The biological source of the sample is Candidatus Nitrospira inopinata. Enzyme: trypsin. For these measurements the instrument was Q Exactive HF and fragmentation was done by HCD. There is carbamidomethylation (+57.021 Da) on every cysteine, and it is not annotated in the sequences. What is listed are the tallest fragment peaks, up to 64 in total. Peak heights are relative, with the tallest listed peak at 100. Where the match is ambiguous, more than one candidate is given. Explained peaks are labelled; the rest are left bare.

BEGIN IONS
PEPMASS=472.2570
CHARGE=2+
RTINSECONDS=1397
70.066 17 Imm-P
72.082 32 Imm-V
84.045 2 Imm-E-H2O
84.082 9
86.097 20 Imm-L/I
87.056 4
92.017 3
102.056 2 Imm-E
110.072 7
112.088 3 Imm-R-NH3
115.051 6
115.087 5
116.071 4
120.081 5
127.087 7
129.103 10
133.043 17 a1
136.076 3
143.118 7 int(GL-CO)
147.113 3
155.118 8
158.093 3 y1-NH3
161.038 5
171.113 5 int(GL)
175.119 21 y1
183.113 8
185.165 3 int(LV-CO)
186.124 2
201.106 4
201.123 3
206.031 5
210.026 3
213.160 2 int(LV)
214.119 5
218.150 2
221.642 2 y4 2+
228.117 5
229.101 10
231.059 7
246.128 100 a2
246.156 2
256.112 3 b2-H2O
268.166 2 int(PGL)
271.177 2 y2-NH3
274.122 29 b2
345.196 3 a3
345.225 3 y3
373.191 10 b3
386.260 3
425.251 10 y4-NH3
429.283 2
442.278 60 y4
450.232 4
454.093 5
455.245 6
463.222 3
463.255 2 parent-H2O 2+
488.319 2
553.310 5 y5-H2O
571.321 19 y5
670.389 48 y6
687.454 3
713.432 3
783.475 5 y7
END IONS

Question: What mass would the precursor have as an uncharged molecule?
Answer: M = (m/z − 1.00728) × 2 = 942.499 Da.

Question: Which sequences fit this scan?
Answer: {"CLVEPGLR": "very high"}